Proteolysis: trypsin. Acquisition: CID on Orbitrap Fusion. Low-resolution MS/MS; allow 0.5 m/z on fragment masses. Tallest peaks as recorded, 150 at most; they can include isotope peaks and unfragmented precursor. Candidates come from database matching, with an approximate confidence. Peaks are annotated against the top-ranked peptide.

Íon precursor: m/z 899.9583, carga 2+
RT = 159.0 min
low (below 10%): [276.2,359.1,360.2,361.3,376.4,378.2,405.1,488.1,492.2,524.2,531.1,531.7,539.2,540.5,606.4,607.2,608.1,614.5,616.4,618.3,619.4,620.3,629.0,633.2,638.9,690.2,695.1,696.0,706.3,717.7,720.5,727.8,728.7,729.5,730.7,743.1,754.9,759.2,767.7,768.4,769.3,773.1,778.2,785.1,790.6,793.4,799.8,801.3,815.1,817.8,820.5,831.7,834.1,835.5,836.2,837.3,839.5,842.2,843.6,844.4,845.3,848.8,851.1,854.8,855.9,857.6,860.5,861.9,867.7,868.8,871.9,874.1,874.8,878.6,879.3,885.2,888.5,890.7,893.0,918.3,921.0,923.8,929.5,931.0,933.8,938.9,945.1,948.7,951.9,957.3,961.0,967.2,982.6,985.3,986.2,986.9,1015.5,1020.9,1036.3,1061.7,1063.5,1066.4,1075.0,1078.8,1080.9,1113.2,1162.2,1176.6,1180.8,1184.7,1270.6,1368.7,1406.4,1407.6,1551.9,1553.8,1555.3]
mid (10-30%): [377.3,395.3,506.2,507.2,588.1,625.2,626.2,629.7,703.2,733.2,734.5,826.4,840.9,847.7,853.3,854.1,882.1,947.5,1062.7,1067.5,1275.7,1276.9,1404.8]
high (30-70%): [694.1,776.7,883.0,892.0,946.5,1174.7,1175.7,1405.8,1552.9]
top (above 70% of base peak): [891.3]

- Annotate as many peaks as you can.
  395.3: y3 +FQT; 524.2: y4 +E; 625.2: y5 +T; 853.3: y7 +DI; 1066.4: y9 +NV; 377.3: b1 +[TMT6plex]-F; 492.2: b2 +D; 620.3: b4 +GA; 733.2: b5 +L; 847.7: b6 +N; 946.5: b7 +V; 1061.7: b8 +D; 1174.7: b9 +I; 1275.7: b10 +T; 1404.8: b11 +E; 1551.9: b12 +F; 506.2: y4-H2O; 835.5: y7-H2O; 929.5: b7-NH3; 891.3: prec-H2O^2; 848.8: b6+i; 947.5: b7+i

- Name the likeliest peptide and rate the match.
  [TMT6plex]-FDGALNVDITEFQT (very high, 99%)